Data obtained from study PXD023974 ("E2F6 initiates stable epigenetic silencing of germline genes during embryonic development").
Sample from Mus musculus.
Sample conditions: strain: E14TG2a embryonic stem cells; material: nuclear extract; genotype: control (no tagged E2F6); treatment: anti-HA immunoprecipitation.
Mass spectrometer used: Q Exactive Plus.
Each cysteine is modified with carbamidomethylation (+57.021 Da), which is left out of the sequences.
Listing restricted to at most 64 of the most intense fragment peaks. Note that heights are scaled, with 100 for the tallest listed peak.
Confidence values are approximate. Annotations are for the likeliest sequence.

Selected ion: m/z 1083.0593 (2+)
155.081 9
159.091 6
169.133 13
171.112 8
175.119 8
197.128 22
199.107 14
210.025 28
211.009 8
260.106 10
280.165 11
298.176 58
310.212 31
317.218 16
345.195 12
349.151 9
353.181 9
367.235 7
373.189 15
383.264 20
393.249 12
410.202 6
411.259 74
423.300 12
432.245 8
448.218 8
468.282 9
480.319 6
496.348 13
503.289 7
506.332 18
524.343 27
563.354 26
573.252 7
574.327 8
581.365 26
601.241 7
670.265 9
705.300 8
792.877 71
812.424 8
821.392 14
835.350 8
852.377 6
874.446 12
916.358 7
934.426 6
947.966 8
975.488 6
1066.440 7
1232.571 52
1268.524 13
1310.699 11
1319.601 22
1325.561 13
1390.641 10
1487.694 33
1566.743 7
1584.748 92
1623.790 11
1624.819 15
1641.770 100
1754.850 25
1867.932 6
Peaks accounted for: {"y3 +GLK": 317.22, "y4 +D": 432.25, "y9": 874.45, "y10 +T": 975.49, "y12 +PC": 1232.57, "y13 +S": 1319.60, "y14 +A": 1390.64, "y15 +P": 1487.69, "y16 +P": 1584.75, "y16++": 792.88, "y17 +G": 1641.77, "y17++": 821.39, "y18 +L": 1754.85, "y19 +L": 1867.93, "b2 +TP": 199.11, "b3 +V": 298.18, "b4 +L": 411.26, "b5 +L": 524.34, "b6 +G": 581.37, "y16-H2O": 1566.74, "b3-H2O": 280.17, "b4-H2O": 393.25, "b5-H2O": 506.33, "b6-H2O": 563.35, "a2": 171.11, "a4": 383.26, "a5": 496.35, "internal GP": 155.08, "internal PV-CO": 169.13, "internal PV": 197.13, "internal PVL": 310.21, "internal PPAS": 353.18, "internal PVLL": 423.30, "internal PVLLG": 480.32, "imm(W)": 159.09}
Proposed peptides: {"TPVLLGPPASPCTGGWAADGLK": "99%"}
Calculated monoisotopic mass: 2164.0987 Da
Precursor error: +2.5 ppm
Matched intensity: 76%
Source protein: Elongin BC and Polycomb repressive complex 2-associated protein (Epop, Q7TNS8)
Location: 67-88
Precursor neutral mass: 2164.104 Da
Residues whose order the peaks leave open: T1-P2, P11-C12, G14-A18, G20-K22